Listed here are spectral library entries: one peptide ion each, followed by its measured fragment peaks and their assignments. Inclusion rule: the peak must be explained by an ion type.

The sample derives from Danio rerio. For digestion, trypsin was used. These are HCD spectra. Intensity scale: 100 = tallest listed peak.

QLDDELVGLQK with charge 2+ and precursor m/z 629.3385
147.113: 30 y1
214.156: 66 a2
224.140: 13 b2-H2O
225.124: 30 b2-NH3
231.062: 18 int(DD)
242.151: 19 b2
245.077: 23 int(DE)
257.161: 24 y2-H2O
258.145: 42 y2-NH3
275.172: 32 y2
299.172: 10 int(GLQ)
339.167: 10 b3-H2O
340.151: 18 b3-NH3
360.104: 28 int(DDE)
388.256: 13 y3
445.278: 100 y4
454.194: 16 b4-H2O
455.177: 36 b4-NH3
473.189: 16 int(LDDE)
544.346: 55 y5
583.236: 18 b5-H2O
584.221: 23 b5-NH3
620.334: 51 parent-H2O(2+)
657.431: 41 y6
696.321: 23 b6-H2O
786.473: 24 y7
795.390: 15 b7-H2O
852.411: 34 b8-H2O
901.501: 23 y8
965.495: 13 b9-H2O
1016.527: 61 y9
1129.613: 11 y10
Conf.: firm

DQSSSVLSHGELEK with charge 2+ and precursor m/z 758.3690
216.099: 10 a2
226.083: 17 b2-H2O
227.067: 30 b2-NH3
244.093: 100 b2
258.146: 13 y2-H2O
276.156: 10 y2
313.115: 23 b3-H2O
314.099: 7 b3-NH3
331.125: 25 b3
389.240: 11 y3
400.147: 11 b4-H2O
411.163: 7 int(SHGE)
487.180: 11 b5-H2O
575.305: 36 y5
586.246: 8 b6-H2O
593.310: 9 y11(2+)
636.828: 19 y12(2+)
692.343: 12 y13-NH3(2+)
712.364: 37 y6
749.364: 7 parent-H2O(2+)
799.396: 68 y7
912.480: 74 y8
1011.548: 28 y9
1098.581: 48 y10
1127.504: 13 b11
1185.614: 47 y11
1254.630: 10 y12-H2O
1272.645: 75 y12
Conf.: firm

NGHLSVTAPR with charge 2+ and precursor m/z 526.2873
110.072: 57 imm. H
175.119: 6 y1
195.088: 9 int(GH)
223.156: 12 int(HL-CO)
251.151: 13 int(HL)
255.146: 14 y2-NH3
272.173: 6 y2
281.136: 4 a3
291.121: 18 b3-H2O
292.105: 13 b3-NH3
309.131: 43 b3
343.210: 5 y3
394.220: 3 a4
405.187: 3 b4-NH3
422.216: 7 b4
431.748: 4 y8-H2O(2+)
440.755: 24 y8(2+)
444.258: 16 y4
469.266: 5 y9(2+)
517.286: 5 parent-H2O(2+)
517.775: 8 parent-NH3(2+)
543.326: 14 y5
630.359: 100 y6
725.431: 3 y7-H2O
743.443: 79 y7
880.504: 4 y8
Conf.: firm